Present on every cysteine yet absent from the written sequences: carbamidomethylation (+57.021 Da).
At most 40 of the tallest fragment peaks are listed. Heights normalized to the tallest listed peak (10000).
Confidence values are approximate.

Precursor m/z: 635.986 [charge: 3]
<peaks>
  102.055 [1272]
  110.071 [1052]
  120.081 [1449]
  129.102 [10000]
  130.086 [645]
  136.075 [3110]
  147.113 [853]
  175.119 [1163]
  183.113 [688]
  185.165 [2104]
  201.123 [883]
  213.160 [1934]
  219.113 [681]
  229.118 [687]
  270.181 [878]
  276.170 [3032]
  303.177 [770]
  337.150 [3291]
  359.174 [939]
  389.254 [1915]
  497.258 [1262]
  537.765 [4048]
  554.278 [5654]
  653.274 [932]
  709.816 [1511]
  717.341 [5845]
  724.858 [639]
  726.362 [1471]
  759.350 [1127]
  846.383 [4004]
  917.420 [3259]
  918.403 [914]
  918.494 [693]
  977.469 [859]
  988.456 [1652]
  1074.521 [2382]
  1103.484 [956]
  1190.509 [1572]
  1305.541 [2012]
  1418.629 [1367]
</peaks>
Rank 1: FKIVLDSDAAEYGGHQR (prob. 0.99)
Mods: none; Elemental formula: C84H128N24O27; Explained intensity: 66%; Cleavages seen: 14 of 16; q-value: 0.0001; Species: Homo sapiens; Neutral mass: 1904.936 Da
Ion assignments: 175.119 -> y1; 303.177 -> y2; 497.258 -> y4; 554.278 -> y5; 717.341 -> y6; 359.174 -> y6^2; 846.383 -> y7; 917.420 -> y8; 988.456 -> y9; 1103.484 -> y10; 1190.509 -> y11; 1305.541 -> y12; 653.274 -> y12^2; 1418.629 -> y13; 709.816 -> y13^2; 759.350 -> y14^2; 276.170 -> b2; 389.254 -> b3; 918.494 -> b8; 724.858 -> b14-H2O^2; 185.165 -> int IV-CO; 201.123 -> int LD-CO; 213.160 -> int IV; 229.118 -> int LD; 102.055 -> immonium E; 110.071 -> immonium H; 120.081 -> immonium F; 136.075 -> immonium Y

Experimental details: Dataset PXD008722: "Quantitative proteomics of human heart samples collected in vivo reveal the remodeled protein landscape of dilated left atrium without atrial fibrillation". Sample source (organism): Homo sapiens. Recorded for this sample: material: right atrium biopsy; clinical group: mitral valve regurgitation; fraction: 4. Digestion enzyme: trypsin. Acquisition details: instrument Q Exactive, fragmentation HCD.